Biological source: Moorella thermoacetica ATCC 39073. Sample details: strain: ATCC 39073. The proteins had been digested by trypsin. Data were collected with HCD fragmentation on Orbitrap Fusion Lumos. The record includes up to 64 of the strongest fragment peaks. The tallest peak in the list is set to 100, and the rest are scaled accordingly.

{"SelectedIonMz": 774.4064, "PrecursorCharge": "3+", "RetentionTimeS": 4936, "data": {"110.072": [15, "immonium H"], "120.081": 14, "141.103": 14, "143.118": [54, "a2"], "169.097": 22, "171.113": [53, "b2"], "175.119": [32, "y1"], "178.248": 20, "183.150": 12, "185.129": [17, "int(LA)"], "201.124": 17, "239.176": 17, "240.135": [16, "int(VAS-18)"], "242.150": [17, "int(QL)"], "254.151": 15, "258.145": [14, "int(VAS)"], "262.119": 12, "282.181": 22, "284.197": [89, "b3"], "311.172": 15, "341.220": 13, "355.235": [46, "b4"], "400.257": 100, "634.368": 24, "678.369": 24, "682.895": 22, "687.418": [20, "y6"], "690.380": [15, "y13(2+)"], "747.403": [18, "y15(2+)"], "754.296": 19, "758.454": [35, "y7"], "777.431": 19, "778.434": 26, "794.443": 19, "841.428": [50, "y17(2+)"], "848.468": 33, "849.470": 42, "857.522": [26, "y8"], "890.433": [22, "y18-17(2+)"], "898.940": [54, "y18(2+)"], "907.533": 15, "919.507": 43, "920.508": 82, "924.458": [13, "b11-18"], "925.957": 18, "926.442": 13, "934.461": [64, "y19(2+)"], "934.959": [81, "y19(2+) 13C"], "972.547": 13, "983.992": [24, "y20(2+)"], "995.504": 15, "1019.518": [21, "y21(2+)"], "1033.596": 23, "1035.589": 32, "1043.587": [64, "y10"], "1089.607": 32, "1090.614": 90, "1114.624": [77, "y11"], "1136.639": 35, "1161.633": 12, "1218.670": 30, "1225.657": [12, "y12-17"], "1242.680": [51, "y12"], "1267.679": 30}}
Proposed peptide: GLLAVADGMGGHQAGEVASQLALR (very strong)
Modified residues: none
Molecular formula: C98H165N31O32S
Calculated mass: 2320.1958 Da
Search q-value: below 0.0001
Stretches of unproven order: G1-L2, G8-M9, G15-E16, S19-L23
Probably co-isolated: APIMTGALGSTFIAAK, charge 2, m/z 774.93; its peaks: b2 169.097, b3 282.181, y8 794.443, y9 907.533, y11 1035.589, y12 1136.639, y13 1267.679